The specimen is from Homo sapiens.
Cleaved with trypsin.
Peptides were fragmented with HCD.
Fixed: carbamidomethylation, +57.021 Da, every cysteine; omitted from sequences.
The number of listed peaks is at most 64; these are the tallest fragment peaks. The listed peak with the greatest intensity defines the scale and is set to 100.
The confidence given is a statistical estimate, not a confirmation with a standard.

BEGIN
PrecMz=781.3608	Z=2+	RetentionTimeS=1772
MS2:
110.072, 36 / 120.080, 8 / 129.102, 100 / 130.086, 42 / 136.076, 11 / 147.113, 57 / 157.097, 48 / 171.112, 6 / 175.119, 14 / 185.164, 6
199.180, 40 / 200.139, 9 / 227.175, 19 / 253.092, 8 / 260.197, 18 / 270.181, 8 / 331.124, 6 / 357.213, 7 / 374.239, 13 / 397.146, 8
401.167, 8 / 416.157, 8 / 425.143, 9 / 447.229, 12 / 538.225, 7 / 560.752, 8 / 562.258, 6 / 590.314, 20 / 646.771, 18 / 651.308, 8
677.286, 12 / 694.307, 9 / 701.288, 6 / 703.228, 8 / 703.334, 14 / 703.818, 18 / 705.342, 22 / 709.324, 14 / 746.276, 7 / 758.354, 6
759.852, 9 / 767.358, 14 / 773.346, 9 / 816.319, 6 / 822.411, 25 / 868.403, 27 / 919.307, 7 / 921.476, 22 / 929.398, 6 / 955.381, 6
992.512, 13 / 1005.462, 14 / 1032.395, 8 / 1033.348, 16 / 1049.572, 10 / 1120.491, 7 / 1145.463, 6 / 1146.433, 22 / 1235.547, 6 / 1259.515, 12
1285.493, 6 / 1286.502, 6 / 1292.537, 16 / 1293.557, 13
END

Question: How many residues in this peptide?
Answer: 13 amino acid residues.

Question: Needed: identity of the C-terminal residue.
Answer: K, lysine.

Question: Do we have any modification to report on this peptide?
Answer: Yes. Reportable: carbamylation on the N-terminus.

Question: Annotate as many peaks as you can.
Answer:
mz,ion
147.113,y1 +K
260.197,y2 +I
374.239,y3 +N
590.314,y5 +SE
705.342,y6 +D
868.403,y7 +Y
1005.462,y8 +H
1120.491,y9 +D
560.752,y9^2
1292.537,y11 +GD
646.771,y11^2
157.097,b1 +[+43.0058]-L
270.181,b2 +I
130.086,y1-NH3
357.213,y3-NH3
1285.493,b11-NH3
129.102,a1
171.112,int. IG
253.092,int. DH
331.124,int. SEN
401.167,int. IGDD
416.157,int. DHY
425.143,int. GDDH
110.072,immonium H
136.076,immonium Y
1286.502,b11-NH3 isotope

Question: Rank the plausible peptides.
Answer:
- [+43.0058]-LIGDDHYDSENIK (confident)

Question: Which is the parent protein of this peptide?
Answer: Spectrin alpha chain, erythrocytic 1 (SPTA1, P02549), residues 542 to 554.

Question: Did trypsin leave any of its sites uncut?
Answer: Zero.